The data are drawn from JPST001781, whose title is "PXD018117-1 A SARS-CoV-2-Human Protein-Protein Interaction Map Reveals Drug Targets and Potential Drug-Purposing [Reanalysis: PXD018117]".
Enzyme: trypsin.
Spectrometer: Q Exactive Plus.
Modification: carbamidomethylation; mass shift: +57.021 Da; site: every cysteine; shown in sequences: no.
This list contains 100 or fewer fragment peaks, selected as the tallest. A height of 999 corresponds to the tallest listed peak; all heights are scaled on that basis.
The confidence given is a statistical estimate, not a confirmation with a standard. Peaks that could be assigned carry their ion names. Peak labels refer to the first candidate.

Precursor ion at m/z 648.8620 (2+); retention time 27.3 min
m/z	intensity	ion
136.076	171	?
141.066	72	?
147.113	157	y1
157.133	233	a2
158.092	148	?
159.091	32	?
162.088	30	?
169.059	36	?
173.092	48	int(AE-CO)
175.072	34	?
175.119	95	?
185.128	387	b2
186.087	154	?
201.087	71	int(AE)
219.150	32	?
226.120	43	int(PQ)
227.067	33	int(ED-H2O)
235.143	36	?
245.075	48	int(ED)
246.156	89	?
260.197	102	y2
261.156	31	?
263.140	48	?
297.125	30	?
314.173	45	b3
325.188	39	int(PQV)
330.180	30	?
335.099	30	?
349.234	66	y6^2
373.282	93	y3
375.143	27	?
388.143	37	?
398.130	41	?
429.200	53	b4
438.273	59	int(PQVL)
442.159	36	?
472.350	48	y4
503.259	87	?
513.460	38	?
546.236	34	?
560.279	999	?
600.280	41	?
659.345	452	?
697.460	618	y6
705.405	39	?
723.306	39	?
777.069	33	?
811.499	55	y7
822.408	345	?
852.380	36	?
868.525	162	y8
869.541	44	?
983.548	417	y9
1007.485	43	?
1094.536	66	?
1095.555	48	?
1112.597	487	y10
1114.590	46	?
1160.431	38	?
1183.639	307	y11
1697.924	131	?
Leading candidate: IAEDGNPQVLIK
Confidence in the match: 99%
Other possibilities: none
Modifications: none
Formula: C57H97N15O19
Monoisotopic mass: 1295.7085 Da
Mass error: +0.7 ppm
Cleavages seen: 10 of 11
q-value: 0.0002
Observed mass: 1295.709 Da
Order not shown by the fragments: P7-Q8